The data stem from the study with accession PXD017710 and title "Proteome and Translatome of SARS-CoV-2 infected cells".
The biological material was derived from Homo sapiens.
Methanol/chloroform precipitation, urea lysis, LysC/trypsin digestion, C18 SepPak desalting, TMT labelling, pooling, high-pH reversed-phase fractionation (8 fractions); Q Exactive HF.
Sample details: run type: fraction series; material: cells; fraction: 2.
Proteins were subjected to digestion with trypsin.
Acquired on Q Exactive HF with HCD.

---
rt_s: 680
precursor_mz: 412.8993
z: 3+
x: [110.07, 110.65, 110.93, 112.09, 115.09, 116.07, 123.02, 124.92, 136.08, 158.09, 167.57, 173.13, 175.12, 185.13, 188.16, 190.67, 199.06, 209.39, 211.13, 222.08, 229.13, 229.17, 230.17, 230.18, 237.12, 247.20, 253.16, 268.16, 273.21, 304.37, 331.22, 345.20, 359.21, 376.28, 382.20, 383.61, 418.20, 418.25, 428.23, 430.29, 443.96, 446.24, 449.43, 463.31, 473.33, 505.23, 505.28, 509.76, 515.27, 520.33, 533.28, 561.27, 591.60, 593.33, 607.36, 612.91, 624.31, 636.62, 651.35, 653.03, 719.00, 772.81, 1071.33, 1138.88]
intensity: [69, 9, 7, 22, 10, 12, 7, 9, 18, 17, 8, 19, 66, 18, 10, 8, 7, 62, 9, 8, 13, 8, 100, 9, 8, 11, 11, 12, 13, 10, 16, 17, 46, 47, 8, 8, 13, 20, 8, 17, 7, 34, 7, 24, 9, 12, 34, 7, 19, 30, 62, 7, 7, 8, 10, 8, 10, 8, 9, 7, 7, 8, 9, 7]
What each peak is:
230.17,intact tag
331.22,a1
359.21,b1
376.28,y1
418.25,a2
428.23,b2-H2O
446.24,b2
463.31,y2
505.28,a3
515.27,b3-H2O
520.33,y3
533.28,b3
607.36,y4
Peptide candidates:
  (+229.16)-ESSPSGSK(+229.16) (0.99)
Modifications: a TMT 6/10/11-plex tag on the N-terminus and a TMT 6/10/11-plex tag on K8 | Mass error: -0.2 ppm | Matched intensity: 40% | Protein's organism: Homo sapiens | Precursor neutral mass: 1235.676 Da